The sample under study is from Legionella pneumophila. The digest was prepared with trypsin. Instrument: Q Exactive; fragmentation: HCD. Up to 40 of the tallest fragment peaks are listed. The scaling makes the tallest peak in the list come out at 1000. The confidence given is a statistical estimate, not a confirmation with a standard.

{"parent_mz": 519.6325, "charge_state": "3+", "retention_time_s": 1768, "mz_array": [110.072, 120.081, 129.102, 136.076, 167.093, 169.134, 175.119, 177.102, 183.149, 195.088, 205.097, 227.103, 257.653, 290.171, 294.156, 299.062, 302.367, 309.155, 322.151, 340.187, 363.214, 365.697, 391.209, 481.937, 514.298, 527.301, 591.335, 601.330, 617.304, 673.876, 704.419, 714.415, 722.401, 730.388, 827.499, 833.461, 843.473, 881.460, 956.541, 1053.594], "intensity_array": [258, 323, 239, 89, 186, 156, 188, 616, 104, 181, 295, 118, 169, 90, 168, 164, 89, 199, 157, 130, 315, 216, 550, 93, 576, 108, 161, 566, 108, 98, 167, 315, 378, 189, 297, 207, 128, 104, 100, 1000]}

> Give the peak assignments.
175.119: y1
514.298: y4
257.653: y4(2+)
601.330: y5
714.415: y6
827.499: y7
1053.594: y9
527.301: y9(2+)
673.876: y12(2+)
722.401: y13(2+)
481.937: y13(3+)
730.388: b7
365.697: b7(2+)
843.473: b8
183.149: a2
167.093: int(GH-CO)
195.088: int(GH)
227.103: int(PE)
294.156: int(VGH)
340.187: int(PEL)
391.209: int(PVGH)
617.304: int(PVGHPE)
110.072: Imm-H

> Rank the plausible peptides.
1. IPVGHPELLSPIER | confident, 99%